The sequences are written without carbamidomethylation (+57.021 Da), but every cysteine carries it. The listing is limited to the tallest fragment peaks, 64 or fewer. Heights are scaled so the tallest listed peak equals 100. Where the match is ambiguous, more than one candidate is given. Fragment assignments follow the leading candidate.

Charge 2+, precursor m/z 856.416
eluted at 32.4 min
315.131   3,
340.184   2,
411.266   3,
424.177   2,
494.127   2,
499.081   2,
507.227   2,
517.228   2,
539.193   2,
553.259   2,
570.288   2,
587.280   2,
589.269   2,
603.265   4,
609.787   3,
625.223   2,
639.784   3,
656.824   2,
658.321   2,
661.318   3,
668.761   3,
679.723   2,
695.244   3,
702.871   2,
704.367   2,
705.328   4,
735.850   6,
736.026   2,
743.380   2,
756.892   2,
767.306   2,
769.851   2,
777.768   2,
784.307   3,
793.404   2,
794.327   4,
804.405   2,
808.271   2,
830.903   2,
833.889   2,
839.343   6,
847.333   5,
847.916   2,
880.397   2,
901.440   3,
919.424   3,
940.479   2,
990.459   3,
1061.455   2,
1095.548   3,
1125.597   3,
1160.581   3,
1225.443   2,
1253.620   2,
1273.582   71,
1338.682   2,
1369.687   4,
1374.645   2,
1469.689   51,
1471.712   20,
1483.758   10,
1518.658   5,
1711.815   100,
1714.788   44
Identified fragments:
| m/z | ion |
|---|---|
| 340.184 | b3 |
| 705.328 | y6 |
| 793.404 | b8 |
| 804.405 | y7 |
| 919.424 | y8 |
| 990.459 | y9 |
| 1273.582 | y12 |
| 1469.689 | y14 |
| 1711.815 | precursor |
Top candidate: ELPVPDAADVQAEMAR (confidence 90%)
PTMs: none
Elemental formula: C72H118N20O26S
Explained intensity: 54%
Bond coverage: 7 of 15
Protein's organism: Periconia digitata

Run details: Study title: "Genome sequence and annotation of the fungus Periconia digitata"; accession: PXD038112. The biological material was derived from Periconia digitata. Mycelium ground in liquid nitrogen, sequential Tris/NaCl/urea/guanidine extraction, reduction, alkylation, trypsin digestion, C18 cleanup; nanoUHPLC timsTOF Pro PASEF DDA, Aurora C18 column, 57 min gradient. Proteins were proteolysed with trypsin. The data come from timsTOF Pro.